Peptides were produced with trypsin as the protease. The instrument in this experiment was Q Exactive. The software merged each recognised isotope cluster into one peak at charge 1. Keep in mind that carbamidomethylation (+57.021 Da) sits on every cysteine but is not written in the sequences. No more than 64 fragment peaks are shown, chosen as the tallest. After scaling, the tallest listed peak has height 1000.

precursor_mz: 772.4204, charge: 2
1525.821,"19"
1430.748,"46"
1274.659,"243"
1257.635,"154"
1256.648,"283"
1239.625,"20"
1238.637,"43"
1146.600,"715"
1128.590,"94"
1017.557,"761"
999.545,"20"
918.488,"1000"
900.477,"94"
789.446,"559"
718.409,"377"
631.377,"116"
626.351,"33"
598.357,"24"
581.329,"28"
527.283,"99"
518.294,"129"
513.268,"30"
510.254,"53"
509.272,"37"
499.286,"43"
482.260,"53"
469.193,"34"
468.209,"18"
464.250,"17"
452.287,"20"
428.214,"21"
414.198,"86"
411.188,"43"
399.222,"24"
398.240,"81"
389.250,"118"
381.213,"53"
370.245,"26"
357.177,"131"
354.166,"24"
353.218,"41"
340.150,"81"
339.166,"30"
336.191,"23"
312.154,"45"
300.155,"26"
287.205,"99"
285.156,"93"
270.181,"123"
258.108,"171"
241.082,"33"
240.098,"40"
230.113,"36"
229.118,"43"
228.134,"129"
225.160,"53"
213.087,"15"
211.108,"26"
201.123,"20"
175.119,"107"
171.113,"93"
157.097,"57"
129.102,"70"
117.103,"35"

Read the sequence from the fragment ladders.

The 2+ precursor at m/z 772.4204 corresponds to a neutral mass of 1542.826 Da.

From a start of water plus a proton (19.018), the y ions read from the C-terminal end:
y1 175.119: +156.101 = R
y3 389.250: +214.131 = a mass that would fit L/I + T
y4 518.294: +129.044 = E
y5 631.377: +113.083 = L/I
y6 718.409: +87.032 = S
y7 789.446: +71.037 = A
y8 918.488: +129.042 = E
y9 1017.557: +99.069 = V
y10 1146.600: +129.043 = E
y11 1274.659: +128.059 = Q
y? 1430.748: +156.089 = a mass that would fit R, or G + V
Difference between MH+ and the last y ion: 113.09 = L/I

Reading from the N-terminal end, the b series starts at a proton (1.007):
b2 171.113: +170.106 = a mass that would fit A + V, or G + L/I
b3 270.181: +99.068 = V
b4 398.240: +128.059 = Q
b5 527.283: +129.043 = E
b6 626.351: +99.068 = V
b? 1256.648: +630.297 = a gap of unknown composition
From the last b ion to the whole peptide (MH+, less water): 269.17 = a mass that would fit L/I + R

From b 171.113, y 1430.748 and the neutral mass: 57.02 = G
From b 1256.648, y 389.250 and the neutral mass: 101.06 = T
From b 1256.648, y 175.119 and the neutral mass: 113.07 = L/I

Sequence matched: LGVQEVEASIETLR (theoretical mass 1542.825 Da). The steps do not tell L from I, so the letters chosen there are not shown by the ladders.

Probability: 0.99
Explained peaks:
- int GV-CO, 129.10
- int GV, 157.10
- b2, 171.11
- y1, 175.12
- int SI, 201.12
- int EV-H2O, 211.11
- int VQ, 228.13
- int EV, 229.12
- int QE-CO, 230.11
- int QE-H2O, 240.10
- int QE, 258.11
- b3, 270.18
- int GVQ, 285.16
- int VEA, 300.16
- int VQE-H2O, 339.17
- int VQE, 357.18
- a4, 370.25
- b4-NH3, 381.21
- y3, 389.25
- b4, 398.24
- int GVQE, 414.20
- a5, 499.29
- b5-NH3, 510.25
- y4, 518.29
- b5, 527.28
- a6, 598.36
- b6, 626.35
- y5, 631.38
- y6, 718.41
- y7, 789.45
- y8-H2O, 900.48
- y8, 918.49
- y9-H2O, 999.55
- y9, 1017.56
- y10-H2O, 1128.59
- y10, 1146.60
- b12, 1256.65
- y11-NH3, 1257.64
- y11, 1274.66
- y13, 1430.75